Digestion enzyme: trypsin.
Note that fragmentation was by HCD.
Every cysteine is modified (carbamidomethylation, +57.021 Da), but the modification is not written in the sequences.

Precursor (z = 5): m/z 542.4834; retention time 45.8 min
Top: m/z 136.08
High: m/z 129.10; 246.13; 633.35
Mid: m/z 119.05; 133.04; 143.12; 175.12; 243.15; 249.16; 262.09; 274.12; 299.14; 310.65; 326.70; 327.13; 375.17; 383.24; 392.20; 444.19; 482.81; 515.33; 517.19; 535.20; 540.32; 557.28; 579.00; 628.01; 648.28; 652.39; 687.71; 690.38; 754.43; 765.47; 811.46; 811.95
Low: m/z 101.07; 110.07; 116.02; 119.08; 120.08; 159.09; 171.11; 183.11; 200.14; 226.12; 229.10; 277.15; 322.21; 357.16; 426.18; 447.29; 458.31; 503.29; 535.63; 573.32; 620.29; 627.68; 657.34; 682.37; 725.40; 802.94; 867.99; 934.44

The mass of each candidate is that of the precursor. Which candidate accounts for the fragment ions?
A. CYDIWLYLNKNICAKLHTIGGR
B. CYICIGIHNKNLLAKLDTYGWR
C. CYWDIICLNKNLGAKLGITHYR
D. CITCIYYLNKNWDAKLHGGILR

Answer: D
Ion types: b and y; matched: 2 for A, 2 for B, 1 for C and 22 for D.

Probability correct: 0.99
Assignments:
y1	175.12
y4	458.31
y5	515.33
y6	652.39
y6++	326.70
y7	765.47
y7++	383.24
y8++	447.29
y9++	482.81
y9+++	322.21
y10++	540.32
y12++	690.38
y13++	754.43
y13+++	503.29
y15++	867.99
y15+++	579.00
y17+++	687.71
y18+++	725.40
b2	274.12
b3	375.17
b4	535.20
b5	648.28
y14-NH3++	802.94
b3-H2O	357.16
b4-H2O	517.19
a1	133.04
a2	246.13
a5	620.29
int GI-CO	143.12
int GI	171.11
int AK	200.14
int NK	243.15
int IY-CO	249.16
int TC	262.09
int IY	277.15
int YY-CO	299.14
int YY	327.13
imm. H	110.07
imm. Y	136.08
imm. W	159.09